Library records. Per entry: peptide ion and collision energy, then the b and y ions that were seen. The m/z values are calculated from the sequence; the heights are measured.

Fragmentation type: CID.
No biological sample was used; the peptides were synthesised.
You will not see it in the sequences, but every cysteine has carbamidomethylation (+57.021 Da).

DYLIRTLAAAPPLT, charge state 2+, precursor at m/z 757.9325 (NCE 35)
330.202: 40 [y3]
427.255: 780 [y4]
498.292: 180 [y5]
544.809: 10 [b10(2+)]
562.345: 10 [y11(2+)]
569.329: 50 [y6]
593.335: 20 [b11(2+)]
618.887: 10 [y12(2+)]
640.366: 60 [y7]
641.861: 90 [b12(2+)]
661.367: 20 [b5]
698.403: 380 [b13(2+)]
700.419: 20 [y13(2+)]
854.498: 10 [y9]
875.499: 80 [b7]
946.536: 90 [b8]
1010.599: 20 [y10]
1017.573: 290 [b9]
1088.610: 1000 [b10]
1282.715: 10 [b12]

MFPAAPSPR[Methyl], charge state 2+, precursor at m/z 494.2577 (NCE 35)
279.116: 70 [b2]
355.203: 1000 [y7(2+)]
447.206: 10 [b4]
470.272: 120 [y4]
518.243: 90 [b5]
541.309: 30 [y5]
612.346: 10 [y6]
709.399: 160 [y7]

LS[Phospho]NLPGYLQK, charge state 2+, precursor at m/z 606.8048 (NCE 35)
275.171: 20 [y2]
388.255: 80 [y3]
395.133: 40 [b3]
466.764: 10 [y8(2+)]
508.217: 360 [b4]
550.263: 50 [y9(2+)]
551.319: 20 [y4]
705.393: 1000 [y6]
818.477: 30 [y7]
825.354: 30 [b7]
932.520: 30 [y8]
938.438: 20 [b8]
1066.497: 20 [b9]

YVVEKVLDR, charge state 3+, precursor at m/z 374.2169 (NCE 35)
175.119: 160 [y1]
202.119: 10 [y3(2+)]
251.653: 30 [y4(2+)]
263.139: 270 [b2]
290.146: 30 [y2]
310.176: 20 [b5(2+)]
315.700: 30 [y5(2+)]
359.710: 70 [b6(2+)]
362.207: 250 [b3]
380.222: 10 [y6(2+)]
403.230: 70 [y3]
416.252: 30 [b7(2+)]
429.756: 1000 [y7(2+)]
473.766: 30 [b8(2+)]
479.290: 110 [y8(2+)]
502.298: 40 [y4]
630.393: 10 [y5]

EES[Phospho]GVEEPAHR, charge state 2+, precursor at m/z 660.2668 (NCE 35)
259.092: 30 [b2]
312.178: 50 [y2]
369.680: 10 [y6(2+)]
383.215: 20 [y3]
419.214: 20 [y7(2+)]
426.091: 20 [b3]
447.725: 320 [y8(2+)]
480.268: 1000 [y4]
483.112: 10 [b4]
531.224: 210 [y9(2+)]
582.181: 50 [b5]
595.746: 70 [y10(2+)]
609.310: 390 [y5]
711.223: 20 [b6]
738.353: 390 [y6]
837.421: 20 [y7]
840.266: 90 [b7]
894.443: 100 [y8]
1061.441: 10 [y9]
1145.415: 70 [b10]

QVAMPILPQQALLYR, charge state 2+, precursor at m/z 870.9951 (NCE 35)
299.171: 90 [b3]
338.182: 20 [y2]
430.212: 130 [b4]
451.266: 30 [y3]
551.324: 30 [y9(2+)]
564.350: 30 [y4]
635.388: 20 [y5]
640.349: 50 [b6]
656.393: 390 [y11(2+)]
721.913: 120 [y12(2+)]
753.433: 140 [b7]
757.432: 40 [y13(2+)]
763.446: 10 [y6]
988.557: 720 [y8]
1101.641: 280 [y9]
1214.726: 30 [y10]
1290.724: 20 [b12]
1311.778: 1000 [y11]
1403.808: 20 [b13]
1442.819: 70 [y12]
1513.856: 70 [y13]
1566.871: 20 [b14]

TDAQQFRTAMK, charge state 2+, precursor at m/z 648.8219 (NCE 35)
217.082: 20 [b2]
278.153: 30 [y2]
288.119: 10 [b3]
349.190: 20 [y3]
416.178: 20 [b4]
450.238: 40 [y4]
505.266: 40 [y8(2+)]
510.249: 30 [b9(2+)]
540.785: 1000 [y9(2+)]
544.236: 20 [b5]
575.769: 30 [b10(2+)]
598.298: 40 [y10(2+)]
606.339: 70 [y5]
753.408: 90 [y6]
847.406: 40 [b7]
881.466: 100 [y7]
948.453: 20 [b8]
1009.525: 20 [y8]
1019.490: 100 [b9]
1080.562: 10 [y9]
1150.531: 140 [b10]

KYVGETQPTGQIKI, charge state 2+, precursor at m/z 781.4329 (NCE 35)
260.197: 160 [y2]
292.166: 70 [b2]
373.281: 200 [y3]
391.234: 130 [b3]
403.706: 20 [b7(2+)]
448.255: 50 [b4]
452.232: 10 [b8(2+)]
501.340: 20 [y4]
502.756: 20 [b9(2+)]
531.267: 50 [b10(2+)]
558.361: 140 [y5]
577.298: 310 [b5]
586.320: 100 [y11(2+)]
595.296: 100 [b11(2+)]
635.854: 40 [y12(2+)]
651.838: 90 [b12(2+)]
659.409: 50 [y6]
678.346: 180 [b6]
715.886: 180 [b13(2+)]
717.385: 170 [y13(2+)]
756.461: 1000 [y7]
806.404: 660 [b7]
884.520: 80 [y8]
903.457: 30 [b8]
985.568: 370 [y9]
1004.505: 130 [b9]
1061.526: 80 [b10]
1114.610: 100 [y10]
1171.632: 640 [y11]
1189.585: 350 [b11]
1270.700: 410 [y12]
1302.669: 780 [b12]
1433.763: 230 [y13]

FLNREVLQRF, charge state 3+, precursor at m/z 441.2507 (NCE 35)
166.086: 50 [y1]
261.160: 160 [b2]
266.156: 10 [b4(2+)]
282.169: 100 [y4(2+)]
322.187: 40 [y2]
330.677: 50 [b5(2+)]
331.703: 20 [y5(2+)]
375.203: 20 [b3]
380.211: 220 [b6(2+)]
450.246: 260 [y3]
474.275: 30 [y7(2+)]
500.782: 20 [b8(2+)]
531.304: 1000 [b4]
563.330: 360 [y4]
578.833: 110 [b9(2+)]
587.838: 230 [y9(2+)]
660.346: 50 [b5]
662.398: 30 [y5]
759.415: 110 [b6]

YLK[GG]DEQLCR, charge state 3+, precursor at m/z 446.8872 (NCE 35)
175.119: 70 [y1]
224.620: 30 [y3(2+)]
260.150: 40 [b3(2+)]
277.155: 180 [b2]
288.650: 40 [y4(2+)]
317.663: 30 [b4(2+)]
335.150: 210 [y2]
353.171: 20 [y5(2+)]
382.185: 80 [b5(2+)]
410.685: 50 [y6(2+)]
502.756: 100 [b7(2+)]
519.293: 60 [b3]
531.753: 1000 [y7(2+)]
576.292: 90 [y4]
582.771: 20 [b8(2+)]
588.296: 120 [y8(2+)]
634.320: 50 [b4]
705.335: 20 [y5]
763.362: 40 [b5]
891.421: 30 [b6]

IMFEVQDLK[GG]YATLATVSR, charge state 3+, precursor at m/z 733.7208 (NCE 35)
245.132: 110 [b2]
262.151: 90 [y2]
361.219: 170 [y3]
392.200: 70 [b3]
409.740: 20 [y8(2+)]
462.267: 600 [y4]
491.272: 40 [y9(2+)]
521.243: 110 [b4]
533.304: 1000 [y5]
609.813: 90 [b9(2+)]
612.341: 190 [y10(2+)]
620.311: 200 [b5]
646.388: 550 [y6]
668.883: 150 [y11(2+)]
691.345: 220 [b10(2+)]
726.396: 20 [y12(2+)]
747.436: 540 [y7]
748.370: 340 [b6]
777.387: 220 [b12(2+)]
790.426: 110 [y13(2+)]
818.473: 240 [y8]
833.929: 430 [b13(2+)]
839.960: 250 [y14(2+)]
863.397: 210 [b7]
869.448: 190 [b14(2+)]
904.481: 230 [y15(2+)]
919.971: 290 [b15(2+)]
969.506: 570 [b16(2+)]
976.481: 280 [b8]
978.015: 780 [y16(2+)]
981.536: 200 [y9]
1013.022: 30 [b17(2+)]
1043.536: 90 [y17(2+)]
1218.619: 80 [b9]
1223.674: 10 [y10]
1381.682: 20 [b10]
1452.719: 20 [b11]

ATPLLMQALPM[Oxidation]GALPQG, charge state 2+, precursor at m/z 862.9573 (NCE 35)
301.151: 190 [y3]
414.235: 70 [y4]
496.313: 30 [b5]
542.293: 10 [y6]
627.353: 90 [b6]
689.329: 20 [y7]
755.412: 60 [b7]
786.381: 1000 [y8]
826.449: 260 [b8]
899.466: 200 [y9]
939.533: 630 [b9]
970.503: 60 [y10]
1098.561: 120 [y11]
1183.621: 10 [b11]
1229.602: 50 [y12]
1311.680: 80 [b13]
1342.686: 20 [y13]
1424.764: 370 [b14]